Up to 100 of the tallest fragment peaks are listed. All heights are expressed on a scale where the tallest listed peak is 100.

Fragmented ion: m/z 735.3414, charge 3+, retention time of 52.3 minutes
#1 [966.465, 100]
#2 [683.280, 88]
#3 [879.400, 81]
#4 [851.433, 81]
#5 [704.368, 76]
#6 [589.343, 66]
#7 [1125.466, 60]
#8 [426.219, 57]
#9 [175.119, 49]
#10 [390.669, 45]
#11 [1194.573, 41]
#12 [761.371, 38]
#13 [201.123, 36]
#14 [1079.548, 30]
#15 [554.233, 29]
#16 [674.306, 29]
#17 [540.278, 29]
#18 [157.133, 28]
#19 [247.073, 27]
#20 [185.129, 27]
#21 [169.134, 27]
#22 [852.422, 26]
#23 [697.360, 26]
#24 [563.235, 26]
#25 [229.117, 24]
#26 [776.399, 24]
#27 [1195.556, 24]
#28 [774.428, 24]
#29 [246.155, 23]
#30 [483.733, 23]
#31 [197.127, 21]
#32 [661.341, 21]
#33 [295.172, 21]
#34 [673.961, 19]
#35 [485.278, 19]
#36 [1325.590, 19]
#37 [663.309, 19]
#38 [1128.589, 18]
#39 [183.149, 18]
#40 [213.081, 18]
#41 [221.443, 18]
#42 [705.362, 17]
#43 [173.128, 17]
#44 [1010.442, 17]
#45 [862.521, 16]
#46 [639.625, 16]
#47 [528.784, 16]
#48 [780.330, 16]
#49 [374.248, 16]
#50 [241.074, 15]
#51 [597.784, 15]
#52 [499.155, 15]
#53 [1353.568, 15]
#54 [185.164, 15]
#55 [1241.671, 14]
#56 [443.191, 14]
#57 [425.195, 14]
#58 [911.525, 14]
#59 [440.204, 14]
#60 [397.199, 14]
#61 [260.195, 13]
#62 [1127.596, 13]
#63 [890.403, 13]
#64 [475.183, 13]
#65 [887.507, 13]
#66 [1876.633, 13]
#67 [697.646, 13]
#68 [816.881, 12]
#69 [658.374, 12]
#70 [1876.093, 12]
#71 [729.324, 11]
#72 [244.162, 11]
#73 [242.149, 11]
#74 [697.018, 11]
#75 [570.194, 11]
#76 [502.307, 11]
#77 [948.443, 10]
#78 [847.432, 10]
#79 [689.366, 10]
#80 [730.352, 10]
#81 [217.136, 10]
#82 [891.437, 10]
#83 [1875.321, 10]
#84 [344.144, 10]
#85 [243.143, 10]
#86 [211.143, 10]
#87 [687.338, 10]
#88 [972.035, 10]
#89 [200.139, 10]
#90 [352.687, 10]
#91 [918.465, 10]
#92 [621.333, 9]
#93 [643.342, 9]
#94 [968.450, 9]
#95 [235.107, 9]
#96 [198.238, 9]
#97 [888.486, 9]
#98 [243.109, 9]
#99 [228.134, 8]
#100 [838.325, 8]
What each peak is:
- 175.12: y1
- 246.16: y2
- 374.25: y3
- 502.31: y4
- 589.34: y5
- 295.17: y5++
- 704.37: y6
- 352.69: y6++
- 851.43: y7
- 426.22: y7++
- 966.47: y8
- 483.73: y8++
- 1079.55: y9
- 540.28: y9++
- 1194.57: y10
- 597.78: y10++
- 1325.59: y11
- 663.31: y11++
- 761.37: y13++
- 890.40: y15++
- 639.63: y16+++
- 673.96: y17+++
- 697.65: y18+++
- 185.13: b2
- 425.20: b4
- 554.23: b5
- 683.28: b6
- 780.33: b7
- 390.67: b7++
- 879.40: b8
- 440.20: b8++
- 1010.44: b9
- 1125.47: b10
- 563.24: b10++
- 1353.57: b12
- 485.28: y4-NH3
- 243.14: y4-NH3++
- 687.34: y6-NH3
- 948.44: y8-H2O
- 816.88: y14-H2O++
- 157.13: a2
- 397.20: a4
- 729.32: parent-H2O+++
- 169.13: internal PV-CO
- 197.13: internal PV
- 200.14: internal KA
- 201.12: internal DL-CO
- 213.08: internal CH-CO
- 229.12: internal DL
- 241.07: internal CH
- 247.07: internal MD
- 344.14: internal DLD
- 443.19: internal PVMD
- 475.18: internal MDLD
- 499.16: internal CHEE
Peptide matches:
  IACHEEPVMDLDFDSQKAR	0.99
Chemical formula: C93H146N26O32S2
Mass error: -0.6 ppm
Backbone bonds with an ion: 18 of 18
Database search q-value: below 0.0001
Protein match: Guanine nucleotide-binding protein subunit beta-like protein 1 (GNB1L, Q9BYB4)
Protein's organism: Homo sapiens

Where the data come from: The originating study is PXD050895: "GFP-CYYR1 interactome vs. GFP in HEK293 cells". Organism of origin: Homo sapiens. The digesting enzyme was trypsin. The spectra come from Q Exactive HF-X, and fragmentation was by HCD.